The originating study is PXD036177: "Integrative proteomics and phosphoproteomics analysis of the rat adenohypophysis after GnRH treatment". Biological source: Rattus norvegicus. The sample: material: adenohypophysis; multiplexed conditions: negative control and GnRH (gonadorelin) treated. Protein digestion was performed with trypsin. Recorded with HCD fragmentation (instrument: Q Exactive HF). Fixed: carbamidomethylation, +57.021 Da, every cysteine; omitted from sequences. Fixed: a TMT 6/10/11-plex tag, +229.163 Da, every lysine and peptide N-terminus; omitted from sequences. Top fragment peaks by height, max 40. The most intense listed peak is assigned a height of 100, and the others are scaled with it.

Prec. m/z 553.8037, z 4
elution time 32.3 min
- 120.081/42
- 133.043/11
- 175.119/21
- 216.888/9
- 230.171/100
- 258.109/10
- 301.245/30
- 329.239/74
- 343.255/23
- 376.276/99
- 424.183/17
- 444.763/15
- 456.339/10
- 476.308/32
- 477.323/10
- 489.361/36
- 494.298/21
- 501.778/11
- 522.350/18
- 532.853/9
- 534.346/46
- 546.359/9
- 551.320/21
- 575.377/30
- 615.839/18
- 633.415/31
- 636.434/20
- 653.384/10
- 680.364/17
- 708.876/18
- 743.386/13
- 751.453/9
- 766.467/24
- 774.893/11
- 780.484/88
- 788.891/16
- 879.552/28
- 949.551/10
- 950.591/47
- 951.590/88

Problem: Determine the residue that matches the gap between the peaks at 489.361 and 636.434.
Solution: Between the peaks lies a gap of 147.073, matching phenylalanine (F), for which the residue mass is 147.068.

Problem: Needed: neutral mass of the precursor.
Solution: That works out to 2211.186 Da: (m/z − 1.00728) × 4.

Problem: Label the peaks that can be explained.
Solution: 120.081 [imm. F], 133.043 [imm. C(cam)], 230.171 [intact tag], 376.276 [y1], 444.763 [b4^2+], 489.361 [y2], 494.298 [b5^2+], 551.320 [b6^2+], 615.839 [b7^2+], 636.434 [y3], 680.364 [b8^2+], 708.876 [b9^2+], 788.891 [b10^2+]

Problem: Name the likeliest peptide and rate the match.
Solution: DADKVNEEGCFIK
P(correct): 99%
Could also be: nothing close

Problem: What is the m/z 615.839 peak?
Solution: The peak at m/z 615.839 comes from b7^2+, that is, the first 7 residues (DADKVNE), charge 2+.